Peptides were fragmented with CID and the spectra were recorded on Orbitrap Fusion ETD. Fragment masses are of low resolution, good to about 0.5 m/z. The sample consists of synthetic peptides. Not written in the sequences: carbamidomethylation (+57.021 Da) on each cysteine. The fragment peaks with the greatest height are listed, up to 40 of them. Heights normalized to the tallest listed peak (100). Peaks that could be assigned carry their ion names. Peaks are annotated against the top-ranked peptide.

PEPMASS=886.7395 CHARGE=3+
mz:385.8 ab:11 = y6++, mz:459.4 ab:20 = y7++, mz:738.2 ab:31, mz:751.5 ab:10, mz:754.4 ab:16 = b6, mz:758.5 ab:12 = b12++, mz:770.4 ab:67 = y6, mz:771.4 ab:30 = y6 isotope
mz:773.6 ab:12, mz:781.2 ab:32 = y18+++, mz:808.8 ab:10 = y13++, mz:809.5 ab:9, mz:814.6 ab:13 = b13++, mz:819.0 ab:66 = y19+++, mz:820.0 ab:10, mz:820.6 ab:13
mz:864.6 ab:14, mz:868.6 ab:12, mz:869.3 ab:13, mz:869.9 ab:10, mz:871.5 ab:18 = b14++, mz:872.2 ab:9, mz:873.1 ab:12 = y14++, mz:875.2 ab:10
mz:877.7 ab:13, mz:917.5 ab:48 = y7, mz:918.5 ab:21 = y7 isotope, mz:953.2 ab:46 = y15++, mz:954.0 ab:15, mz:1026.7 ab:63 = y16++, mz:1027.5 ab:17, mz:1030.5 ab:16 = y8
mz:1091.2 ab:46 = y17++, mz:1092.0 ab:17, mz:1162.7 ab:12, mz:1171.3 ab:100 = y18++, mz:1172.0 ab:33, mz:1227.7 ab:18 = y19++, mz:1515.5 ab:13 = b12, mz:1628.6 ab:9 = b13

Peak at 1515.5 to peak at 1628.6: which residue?
A difference of 113.1 is observed; it matches leucine or isoleucine (L/I), residue mass 113.1.

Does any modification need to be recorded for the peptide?
None to report.

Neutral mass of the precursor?
Computed: 2657.197 Da. Method: (m/z − 1.00728) × 3.

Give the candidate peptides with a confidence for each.
1. GFICEFCQNEDDIIFPFELHK (prob. 99%)

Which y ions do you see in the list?
y6, y7, y8, y13, y14, y15, y16, y17, y18 and y19.